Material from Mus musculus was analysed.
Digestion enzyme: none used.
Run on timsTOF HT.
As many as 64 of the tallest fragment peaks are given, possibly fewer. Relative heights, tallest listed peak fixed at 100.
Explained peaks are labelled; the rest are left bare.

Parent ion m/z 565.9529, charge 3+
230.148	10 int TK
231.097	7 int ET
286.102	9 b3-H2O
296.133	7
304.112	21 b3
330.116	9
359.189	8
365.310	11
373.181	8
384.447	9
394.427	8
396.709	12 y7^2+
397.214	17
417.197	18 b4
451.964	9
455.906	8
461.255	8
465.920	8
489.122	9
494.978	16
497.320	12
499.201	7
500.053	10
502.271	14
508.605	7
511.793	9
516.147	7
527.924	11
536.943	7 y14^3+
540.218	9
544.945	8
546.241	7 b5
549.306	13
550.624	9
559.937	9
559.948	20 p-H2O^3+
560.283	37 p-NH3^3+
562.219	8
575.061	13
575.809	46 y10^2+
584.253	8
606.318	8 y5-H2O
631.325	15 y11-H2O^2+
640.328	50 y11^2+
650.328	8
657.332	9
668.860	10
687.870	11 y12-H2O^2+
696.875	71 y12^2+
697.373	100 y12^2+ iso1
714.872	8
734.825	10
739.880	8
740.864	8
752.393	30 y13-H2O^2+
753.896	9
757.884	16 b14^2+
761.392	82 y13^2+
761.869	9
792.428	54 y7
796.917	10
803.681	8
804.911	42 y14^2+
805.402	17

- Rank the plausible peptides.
    SSEIEETKPAKTVNY (prob. 0.99)